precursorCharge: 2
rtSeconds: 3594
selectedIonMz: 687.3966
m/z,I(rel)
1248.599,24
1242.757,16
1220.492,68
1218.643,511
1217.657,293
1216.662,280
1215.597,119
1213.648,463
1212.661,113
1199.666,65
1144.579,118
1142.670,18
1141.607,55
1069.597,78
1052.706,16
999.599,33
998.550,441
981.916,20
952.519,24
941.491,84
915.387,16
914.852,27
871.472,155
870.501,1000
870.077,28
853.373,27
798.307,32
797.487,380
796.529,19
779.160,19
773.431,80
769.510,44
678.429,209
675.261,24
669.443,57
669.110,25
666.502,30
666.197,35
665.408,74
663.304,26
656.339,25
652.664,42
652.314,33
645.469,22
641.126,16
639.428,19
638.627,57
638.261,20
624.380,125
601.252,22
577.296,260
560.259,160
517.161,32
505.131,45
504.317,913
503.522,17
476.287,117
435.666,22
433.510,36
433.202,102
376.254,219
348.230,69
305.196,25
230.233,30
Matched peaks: y5 at 577.296, y7 +PV at 773.431, y8 +P at 870.501, y9 +A at 941.491, y10 +G at 998.550, b1 +(+304.21)-A at 376.254, b3 +GA at 504.317, b6 +PPV at 797.487, b10 at 1199.666
Leading candidate: (+304.21)-AGAPPVPGTFR
Reliability: confident, 99%
Calculated mass: 1372.7788 Da
Error: -0.1 ppm
Matched intensity: 45%
Bond coverage: 6 of 10
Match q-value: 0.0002
Organism: Streptomyces formicae
Order taken from the database: P5-V6, P7-F10

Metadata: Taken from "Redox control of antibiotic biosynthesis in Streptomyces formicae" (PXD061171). Species sampled: Streptomyces formicae. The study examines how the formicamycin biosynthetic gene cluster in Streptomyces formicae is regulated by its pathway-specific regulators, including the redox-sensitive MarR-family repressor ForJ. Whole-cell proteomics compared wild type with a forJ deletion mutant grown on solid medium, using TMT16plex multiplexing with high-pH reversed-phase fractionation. Sample conditions: material: whole-cell biomass; medium: SFM agar; time: 5 days growth. Protease: trypsin. Instrument: Orbitrap Eclipse (fragmentation by CID).